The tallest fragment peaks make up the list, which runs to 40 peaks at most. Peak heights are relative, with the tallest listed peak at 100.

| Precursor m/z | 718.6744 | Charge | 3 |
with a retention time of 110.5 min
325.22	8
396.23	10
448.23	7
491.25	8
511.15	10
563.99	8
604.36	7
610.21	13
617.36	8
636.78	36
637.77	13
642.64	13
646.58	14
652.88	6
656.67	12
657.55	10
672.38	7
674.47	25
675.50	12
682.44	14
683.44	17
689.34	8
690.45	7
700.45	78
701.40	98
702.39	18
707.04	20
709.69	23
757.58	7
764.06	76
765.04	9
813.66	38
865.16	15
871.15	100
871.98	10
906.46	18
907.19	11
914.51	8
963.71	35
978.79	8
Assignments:
563.99 y10++
656.67 y11++ +W
764.06 y13++ +VD
813.66 y14++ +V
871.15 y15++ +D
906.46 y16++ +A
963.71 y17++ +N
325.22 b3-H2O
396.23 b4-H2O
511.15 b5-H2O
610.21 b6-H2O
Rank 1: EVNADVVDWIQQDDGSVHK
Chance of being right: 0.99
Elemental formula: C92H140N26O34; Precursor mass error: -0.5 ppm; Bonds covered: 7 of 18; Organism: Homo sapiens; Measured neutral mass: 2153.001 Da

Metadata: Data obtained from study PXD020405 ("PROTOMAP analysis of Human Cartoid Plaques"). The specimen is from Homo sapiens. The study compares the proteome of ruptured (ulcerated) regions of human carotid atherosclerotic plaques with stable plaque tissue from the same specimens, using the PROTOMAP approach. The sample: material: carotid atherosclerotic plaque tissue; clinical group: carotid atherosclerosis; method: SDS-PAGE in-gel tryptic digest, label-free LC-MS/MS; fraction: gel band 6. Digestion of the proteins employed trypsin. The method of fragmentation was CID. MS2 resolution: low (0.5 m/z tolerance).